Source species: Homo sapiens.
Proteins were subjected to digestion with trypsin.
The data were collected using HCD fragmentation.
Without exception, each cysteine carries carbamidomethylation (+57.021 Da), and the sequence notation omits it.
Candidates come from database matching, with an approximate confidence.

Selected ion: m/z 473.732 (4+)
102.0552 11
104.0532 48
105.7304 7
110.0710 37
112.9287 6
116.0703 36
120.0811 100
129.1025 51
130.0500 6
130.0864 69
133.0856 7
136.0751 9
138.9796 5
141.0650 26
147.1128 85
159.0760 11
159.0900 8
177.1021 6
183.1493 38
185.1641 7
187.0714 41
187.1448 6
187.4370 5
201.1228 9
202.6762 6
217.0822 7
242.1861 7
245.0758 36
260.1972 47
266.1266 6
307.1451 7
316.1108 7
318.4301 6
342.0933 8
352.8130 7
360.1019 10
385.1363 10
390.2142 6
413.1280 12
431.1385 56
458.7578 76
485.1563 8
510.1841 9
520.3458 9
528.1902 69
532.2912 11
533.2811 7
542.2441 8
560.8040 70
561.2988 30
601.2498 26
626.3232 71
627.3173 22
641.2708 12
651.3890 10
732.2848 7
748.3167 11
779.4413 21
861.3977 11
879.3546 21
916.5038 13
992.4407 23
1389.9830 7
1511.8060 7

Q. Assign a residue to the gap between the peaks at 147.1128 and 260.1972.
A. Peak-to-peak difference 113.0844; matches leucine or isoleucine (L/I), residue mass 113.0841.

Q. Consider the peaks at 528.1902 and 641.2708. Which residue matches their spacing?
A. The peaks are 113.0806 apart, matching leucine or isoleucine (L/I) with residue mass 113.0841.

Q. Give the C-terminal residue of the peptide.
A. K, that is, lysine.

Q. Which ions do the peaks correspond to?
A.
147.1128	y1 +K
260.1972	y2 +L
187.1448	y3^2 +L
520.3458	y4 +F
651.3890	y5 +M
779.4413	y6 +Q
916.5038	y7 +H
458.7578	y7^2
532.2912	y8^2 +F
560.8040	y9^2 +G
626.3232	y10^2 +M
187.0714	b2 +AD
316.1108	b3 +E
431.1385	b4 +D
528.1902	b5 +P
641.2708	b6 +I
129.1025	y1-H2O
130.0864	y1-NH3
242.1861	y2-H2O
413.1280	b4-H2O
510.1841	b5-H2O
159.0760	a2
217.0822	int DE-CO
245.0758	int DE
266.1266	int HQ
342.0933	int DED-H2O
360.1019	int DED
102.0552	Imm-E
104.0532	Imm-M
110.0710	Imm-H
120.0811	Imm-F

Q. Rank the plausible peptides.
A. ADEDPIMGFHQMFLLK (very strong)

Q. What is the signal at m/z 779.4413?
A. The peak at m/z 779.4413 comes from y6, that is, the last 6 residues (QMFLLK), charge 1+.

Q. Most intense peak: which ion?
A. The ion Imm-F gives the peak at m/z 120.0811; it corresponds to the immonium ion of phenylalanine.

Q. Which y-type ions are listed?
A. y1, y2, y3, y4, y5, y6, y7, y8, y9 and y10.

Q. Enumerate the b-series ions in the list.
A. b2, b3, b4, b5 and b6.